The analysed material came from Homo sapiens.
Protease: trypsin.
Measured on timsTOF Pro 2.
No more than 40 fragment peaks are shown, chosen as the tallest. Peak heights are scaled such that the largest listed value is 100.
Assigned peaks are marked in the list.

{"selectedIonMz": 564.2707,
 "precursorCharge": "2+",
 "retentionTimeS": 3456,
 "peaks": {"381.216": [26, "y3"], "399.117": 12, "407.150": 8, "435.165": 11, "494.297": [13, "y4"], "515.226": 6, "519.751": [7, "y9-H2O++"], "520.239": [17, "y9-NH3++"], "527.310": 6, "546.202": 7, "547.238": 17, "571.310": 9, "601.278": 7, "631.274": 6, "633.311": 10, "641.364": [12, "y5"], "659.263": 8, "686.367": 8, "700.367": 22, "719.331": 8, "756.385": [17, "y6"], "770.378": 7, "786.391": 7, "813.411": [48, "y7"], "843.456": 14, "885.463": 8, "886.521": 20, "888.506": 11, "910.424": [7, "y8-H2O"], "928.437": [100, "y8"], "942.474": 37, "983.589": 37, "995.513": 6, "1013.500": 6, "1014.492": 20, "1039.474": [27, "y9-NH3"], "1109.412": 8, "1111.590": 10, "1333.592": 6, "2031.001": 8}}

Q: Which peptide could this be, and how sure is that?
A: AQDGDFIFSK - 99%

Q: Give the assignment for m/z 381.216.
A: The peak at m/z 381.216 comes from y3, that is, the last 3 residues (FSK), charge 1+.

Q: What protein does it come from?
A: Prostaglandin F2 receptor negative regulator (PTGFRN, Q9P2B2), residues 483 to 492.

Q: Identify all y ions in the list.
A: y3, y4, y5, y6, y7 and y8.

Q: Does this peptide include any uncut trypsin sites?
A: Missed sites: 0.